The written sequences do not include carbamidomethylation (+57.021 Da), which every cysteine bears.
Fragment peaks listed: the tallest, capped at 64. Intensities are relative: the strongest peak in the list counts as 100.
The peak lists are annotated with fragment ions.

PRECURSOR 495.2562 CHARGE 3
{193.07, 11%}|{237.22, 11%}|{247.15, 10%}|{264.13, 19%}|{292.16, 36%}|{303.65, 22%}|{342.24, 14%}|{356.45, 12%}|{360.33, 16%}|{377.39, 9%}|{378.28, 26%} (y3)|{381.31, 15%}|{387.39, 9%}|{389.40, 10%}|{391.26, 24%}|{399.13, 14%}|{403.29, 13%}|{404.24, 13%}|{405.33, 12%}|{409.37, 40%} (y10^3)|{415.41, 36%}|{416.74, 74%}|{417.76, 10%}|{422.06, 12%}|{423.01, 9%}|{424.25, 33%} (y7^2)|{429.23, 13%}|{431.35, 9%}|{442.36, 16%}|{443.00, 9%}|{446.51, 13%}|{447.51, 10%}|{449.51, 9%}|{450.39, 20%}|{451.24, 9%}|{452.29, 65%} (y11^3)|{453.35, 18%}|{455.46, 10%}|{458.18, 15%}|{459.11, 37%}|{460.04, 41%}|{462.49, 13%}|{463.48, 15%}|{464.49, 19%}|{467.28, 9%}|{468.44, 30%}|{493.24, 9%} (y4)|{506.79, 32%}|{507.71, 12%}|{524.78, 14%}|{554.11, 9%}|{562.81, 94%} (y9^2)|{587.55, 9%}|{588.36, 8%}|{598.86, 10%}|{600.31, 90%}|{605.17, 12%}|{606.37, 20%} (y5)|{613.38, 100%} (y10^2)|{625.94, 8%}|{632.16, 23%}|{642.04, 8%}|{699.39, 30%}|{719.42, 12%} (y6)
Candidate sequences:
#1 EETYNQLLDK(+8.01)GR(+10.01) [99%]
Modified residues: a heavy SILAC label on K10 and a heavy SILAC label on R12
Calculated mass: 1482.7433 Da
Mass error: +2.3 ppm
Bonds covered: 8 of 11
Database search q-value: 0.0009
From protein: Microtubule-actin cross-linking factor 1, isoforms 6/7 (MACF1, O94854)
Species: Homo sapiens
Measured neutral mass: 1482.747 Da

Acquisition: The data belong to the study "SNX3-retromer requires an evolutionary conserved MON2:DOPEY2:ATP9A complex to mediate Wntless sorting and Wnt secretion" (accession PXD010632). Taxon: Homo sapiens. Recorded for this sample: strain: RPE-1; material: cell lysate; extract: GFP nanotrap immunoprecipitation; silac channels: GFP (light), GFP-SNX3 (medium), GFP-SNX12 (heavy). Proteins were cut into peptides with trypsin. Fragmentation was carried out by CID, with LTQ Orbitrap Velos as the instrument. Fragment tolerance: 0.5 m/z.